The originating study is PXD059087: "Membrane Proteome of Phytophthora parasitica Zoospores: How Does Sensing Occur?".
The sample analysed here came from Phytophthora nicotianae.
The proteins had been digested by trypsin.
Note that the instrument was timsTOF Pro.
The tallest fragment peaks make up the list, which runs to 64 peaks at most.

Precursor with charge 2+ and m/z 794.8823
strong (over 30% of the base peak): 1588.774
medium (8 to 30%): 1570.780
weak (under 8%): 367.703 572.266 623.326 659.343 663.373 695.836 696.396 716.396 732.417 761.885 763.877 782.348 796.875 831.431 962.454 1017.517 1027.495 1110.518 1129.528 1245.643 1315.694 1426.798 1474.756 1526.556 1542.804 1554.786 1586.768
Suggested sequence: DGTANLWDLNEGKR
How sure: 90%
Chemical formula: C67H105N21O24; Calculated monoisotopic mass: 1587.7641 Da; Error: -8.9 ppm; Intensity explained: 69%; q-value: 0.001; Residues the ladder does not order: D1-T3, A4-L6, L9-R14
Peak assignments:
572.266 → b6
716.396 → y6
831.431 → y7
1017.517 → y8
1315.694 → y11
1588.774 → p